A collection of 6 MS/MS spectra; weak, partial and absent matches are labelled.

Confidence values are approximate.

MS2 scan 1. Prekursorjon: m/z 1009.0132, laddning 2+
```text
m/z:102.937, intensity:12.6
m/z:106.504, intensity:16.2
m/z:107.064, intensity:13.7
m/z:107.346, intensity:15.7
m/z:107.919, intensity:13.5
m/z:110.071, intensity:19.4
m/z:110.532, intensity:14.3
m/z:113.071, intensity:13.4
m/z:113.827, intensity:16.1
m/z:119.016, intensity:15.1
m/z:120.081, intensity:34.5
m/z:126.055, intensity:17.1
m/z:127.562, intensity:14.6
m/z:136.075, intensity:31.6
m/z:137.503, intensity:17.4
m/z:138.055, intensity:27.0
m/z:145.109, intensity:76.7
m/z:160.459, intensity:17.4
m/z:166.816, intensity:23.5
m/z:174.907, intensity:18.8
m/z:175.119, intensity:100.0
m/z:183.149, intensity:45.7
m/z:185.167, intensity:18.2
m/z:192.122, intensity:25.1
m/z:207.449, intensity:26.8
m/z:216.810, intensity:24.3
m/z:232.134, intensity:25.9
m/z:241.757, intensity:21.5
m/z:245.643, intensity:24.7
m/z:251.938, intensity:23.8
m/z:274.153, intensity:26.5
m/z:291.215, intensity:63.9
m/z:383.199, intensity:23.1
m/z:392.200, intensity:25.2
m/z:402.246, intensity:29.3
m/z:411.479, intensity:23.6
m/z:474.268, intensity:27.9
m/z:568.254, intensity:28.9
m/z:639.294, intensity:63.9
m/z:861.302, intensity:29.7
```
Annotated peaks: nothing assigned
Top candidate: no peptide assigned
Measured neutral mass: 2016.012 Da

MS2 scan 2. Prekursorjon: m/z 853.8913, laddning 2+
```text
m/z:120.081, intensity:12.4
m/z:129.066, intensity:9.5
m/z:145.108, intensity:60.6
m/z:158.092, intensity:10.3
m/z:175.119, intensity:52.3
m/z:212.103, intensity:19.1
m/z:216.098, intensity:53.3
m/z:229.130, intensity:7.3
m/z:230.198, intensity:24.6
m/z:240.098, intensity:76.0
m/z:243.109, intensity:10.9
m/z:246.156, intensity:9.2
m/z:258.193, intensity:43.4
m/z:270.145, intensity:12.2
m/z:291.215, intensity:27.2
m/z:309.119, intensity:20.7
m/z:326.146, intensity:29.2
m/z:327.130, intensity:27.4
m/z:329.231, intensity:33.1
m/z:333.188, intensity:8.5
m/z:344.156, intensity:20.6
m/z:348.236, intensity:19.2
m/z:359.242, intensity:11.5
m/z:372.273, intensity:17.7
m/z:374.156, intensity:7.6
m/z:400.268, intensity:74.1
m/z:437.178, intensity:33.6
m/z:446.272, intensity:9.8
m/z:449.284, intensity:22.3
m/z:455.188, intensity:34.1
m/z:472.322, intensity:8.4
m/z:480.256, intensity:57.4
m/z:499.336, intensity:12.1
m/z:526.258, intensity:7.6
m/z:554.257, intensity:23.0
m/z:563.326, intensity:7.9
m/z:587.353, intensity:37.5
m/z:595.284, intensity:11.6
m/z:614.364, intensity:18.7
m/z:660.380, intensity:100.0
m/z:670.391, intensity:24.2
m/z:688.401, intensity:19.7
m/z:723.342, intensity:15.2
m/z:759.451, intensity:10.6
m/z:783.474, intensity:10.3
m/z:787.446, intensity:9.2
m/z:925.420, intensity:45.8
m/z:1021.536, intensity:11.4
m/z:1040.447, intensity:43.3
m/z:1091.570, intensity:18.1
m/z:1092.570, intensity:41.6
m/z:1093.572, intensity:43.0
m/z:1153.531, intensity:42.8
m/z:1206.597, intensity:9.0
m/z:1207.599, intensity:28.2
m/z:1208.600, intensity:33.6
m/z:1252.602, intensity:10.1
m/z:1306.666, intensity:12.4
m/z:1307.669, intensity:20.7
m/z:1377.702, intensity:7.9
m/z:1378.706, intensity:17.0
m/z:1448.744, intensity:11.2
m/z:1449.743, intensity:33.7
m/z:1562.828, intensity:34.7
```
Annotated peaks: nothing assigned
Top candidate: not identified
Measured neutral mass: 1705.768 Da

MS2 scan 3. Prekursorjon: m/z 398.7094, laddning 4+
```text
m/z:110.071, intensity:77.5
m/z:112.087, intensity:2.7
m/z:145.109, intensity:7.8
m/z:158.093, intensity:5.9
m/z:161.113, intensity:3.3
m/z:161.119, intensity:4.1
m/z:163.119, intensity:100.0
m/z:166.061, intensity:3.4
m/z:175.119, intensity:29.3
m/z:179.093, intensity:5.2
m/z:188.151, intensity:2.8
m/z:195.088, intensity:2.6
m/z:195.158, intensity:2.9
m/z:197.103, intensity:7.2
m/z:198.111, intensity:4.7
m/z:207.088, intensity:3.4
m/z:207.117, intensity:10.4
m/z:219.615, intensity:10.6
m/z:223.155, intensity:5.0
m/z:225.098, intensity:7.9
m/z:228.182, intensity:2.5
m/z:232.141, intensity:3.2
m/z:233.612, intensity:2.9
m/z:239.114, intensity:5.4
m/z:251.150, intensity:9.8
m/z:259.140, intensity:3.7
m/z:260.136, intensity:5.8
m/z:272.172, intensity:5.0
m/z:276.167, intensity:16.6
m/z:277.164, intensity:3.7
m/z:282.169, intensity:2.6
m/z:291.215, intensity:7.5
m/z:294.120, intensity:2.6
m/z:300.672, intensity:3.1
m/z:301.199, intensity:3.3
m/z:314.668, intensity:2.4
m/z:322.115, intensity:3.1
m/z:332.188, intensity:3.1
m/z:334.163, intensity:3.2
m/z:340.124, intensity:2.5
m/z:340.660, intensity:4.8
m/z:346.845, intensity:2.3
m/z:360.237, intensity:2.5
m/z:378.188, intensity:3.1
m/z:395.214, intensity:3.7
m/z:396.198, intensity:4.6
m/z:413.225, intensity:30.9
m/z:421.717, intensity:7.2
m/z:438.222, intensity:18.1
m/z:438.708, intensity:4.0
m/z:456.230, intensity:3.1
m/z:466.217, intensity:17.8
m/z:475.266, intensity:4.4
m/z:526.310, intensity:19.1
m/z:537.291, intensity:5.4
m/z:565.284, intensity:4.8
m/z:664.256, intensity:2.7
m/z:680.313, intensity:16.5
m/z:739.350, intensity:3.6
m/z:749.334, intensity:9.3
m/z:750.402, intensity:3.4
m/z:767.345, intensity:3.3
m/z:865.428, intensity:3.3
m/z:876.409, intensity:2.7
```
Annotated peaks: nothing assigned
Top candidate: no peptide assigned
Measured neutral mass: 1590.808 Da

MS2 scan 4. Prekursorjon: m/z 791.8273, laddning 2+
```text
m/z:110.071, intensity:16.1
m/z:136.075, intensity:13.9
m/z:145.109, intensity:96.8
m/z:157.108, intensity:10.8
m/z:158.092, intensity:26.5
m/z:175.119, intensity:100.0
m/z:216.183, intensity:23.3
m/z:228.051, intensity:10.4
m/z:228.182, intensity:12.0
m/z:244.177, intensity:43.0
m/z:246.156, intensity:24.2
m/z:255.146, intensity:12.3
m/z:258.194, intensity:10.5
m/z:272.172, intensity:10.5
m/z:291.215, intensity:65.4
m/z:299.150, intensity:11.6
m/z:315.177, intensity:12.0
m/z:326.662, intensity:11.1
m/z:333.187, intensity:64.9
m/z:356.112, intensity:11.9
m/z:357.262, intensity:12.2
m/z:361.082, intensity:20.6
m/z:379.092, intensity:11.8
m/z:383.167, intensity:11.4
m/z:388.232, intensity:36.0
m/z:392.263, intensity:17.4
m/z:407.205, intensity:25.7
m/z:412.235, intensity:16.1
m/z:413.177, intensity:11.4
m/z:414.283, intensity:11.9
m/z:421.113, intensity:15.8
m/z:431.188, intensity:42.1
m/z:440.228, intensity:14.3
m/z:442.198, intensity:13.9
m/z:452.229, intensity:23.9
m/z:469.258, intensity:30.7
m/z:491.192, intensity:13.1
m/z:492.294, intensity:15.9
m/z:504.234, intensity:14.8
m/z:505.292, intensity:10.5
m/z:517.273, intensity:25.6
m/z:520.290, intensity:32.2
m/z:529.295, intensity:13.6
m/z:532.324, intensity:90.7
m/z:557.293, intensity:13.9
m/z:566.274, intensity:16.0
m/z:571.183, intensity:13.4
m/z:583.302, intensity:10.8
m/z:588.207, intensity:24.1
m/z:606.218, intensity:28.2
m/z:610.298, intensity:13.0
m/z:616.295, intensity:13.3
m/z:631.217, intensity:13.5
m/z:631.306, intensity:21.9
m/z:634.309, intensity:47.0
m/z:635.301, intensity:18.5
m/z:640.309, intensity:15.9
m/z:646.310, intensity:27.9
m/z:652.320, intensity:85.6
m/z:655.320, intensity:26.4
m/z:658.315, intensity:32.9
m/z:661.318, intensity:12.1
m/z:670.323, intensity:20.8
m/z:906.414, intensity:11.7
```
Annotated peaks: nothing assigned
Top candidate: none found
Measured neutral mass: 1581.640 Da

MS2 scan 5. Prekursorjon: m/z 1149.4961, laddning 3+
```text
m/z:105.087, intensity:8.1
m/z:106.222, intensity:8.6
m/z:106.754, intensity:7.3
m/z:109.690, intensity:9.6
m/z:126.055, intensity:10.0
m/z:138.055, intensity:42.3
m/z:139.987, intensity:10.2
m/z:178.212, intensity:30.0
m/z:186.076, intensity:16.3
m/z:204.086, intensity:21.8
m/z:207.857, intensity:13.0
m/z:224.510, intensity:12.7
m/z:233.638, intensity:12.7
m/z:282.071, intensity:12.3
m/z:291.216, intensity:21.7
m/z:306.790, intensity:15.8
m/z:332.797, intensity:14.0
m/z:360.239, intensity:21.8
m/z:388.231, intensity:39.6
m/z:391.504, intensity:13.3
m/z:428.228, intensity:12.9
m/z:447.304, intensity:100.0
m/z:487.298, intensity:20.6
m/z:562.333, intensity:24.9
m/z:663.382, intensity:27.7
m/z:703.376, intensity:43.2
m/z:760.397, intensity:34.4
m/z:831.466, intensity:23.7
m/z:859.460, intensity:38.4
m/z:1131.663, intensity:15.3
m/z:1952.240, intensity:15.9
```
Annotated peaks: nothing assigned
Top candidate: unassigned
Measured neutral mass: 3445.466 Da

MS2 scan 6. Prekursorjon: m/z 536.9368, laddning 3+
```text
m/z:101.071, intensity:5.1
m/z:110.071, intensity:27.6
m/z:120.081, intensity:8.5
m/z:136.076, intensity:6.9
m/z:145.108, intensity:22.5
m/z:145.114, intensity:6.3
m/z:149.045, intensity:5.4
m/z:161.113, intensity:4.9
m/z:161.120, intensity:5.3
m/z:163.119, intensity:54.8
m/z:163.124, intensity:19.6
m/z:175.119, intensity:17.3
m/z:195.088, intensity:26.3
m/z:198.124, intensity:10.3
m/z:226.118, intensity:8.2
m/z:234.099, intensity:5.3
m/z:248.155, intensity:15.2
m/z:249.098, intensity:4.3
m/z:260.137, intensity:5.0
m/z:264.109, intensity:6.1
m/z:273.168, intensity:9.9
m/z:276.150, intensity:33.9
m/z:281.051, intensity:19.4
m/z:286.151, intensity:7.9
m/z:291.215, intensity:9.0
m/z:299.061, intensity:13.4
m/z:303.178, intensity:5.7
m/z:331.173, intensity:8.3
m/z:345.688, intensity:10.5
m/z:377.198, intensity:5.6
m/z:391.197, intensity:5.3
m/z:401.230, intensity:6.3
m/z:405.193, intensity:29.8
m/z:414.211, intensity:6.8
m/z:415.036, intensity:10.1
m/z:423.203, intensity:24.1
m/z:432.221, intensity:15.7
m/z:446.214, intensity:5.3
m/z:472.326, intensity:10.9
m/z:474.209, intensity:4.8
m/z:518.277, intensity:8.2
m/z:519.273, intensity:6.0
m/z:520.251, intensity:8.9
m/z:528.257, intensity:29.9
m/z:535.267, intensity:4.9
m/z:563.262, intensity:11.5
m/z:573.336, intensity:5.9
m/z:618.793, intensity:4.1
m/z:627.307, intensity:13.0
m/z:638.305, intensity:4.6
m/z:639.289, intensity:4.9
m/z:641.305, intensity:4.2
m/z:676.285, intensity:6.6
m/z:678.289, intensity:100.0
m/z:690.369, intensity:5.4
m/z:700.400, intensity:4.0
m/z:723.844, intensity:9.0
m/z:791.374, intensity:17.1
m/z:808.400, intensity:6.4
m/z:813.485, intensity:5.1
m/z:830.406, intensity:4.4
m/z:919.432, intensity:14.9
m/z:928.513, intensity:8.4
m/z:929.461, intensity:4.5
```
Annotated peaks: nothing assigned
Top candidate: none found
Measured neutral mass: 1607.789 Da

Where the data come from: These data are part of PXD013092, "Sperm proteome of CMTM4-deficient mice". Species: Mus musculus. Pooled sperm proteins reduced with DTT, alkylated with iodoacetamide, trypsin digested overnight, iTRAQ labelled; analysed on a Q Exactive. The sample: material: sperm; itraq mix: Cmtm4 knockout and wild type. Enzymatic digestion was performed using trypsin. The measurements were made on Q Exactive.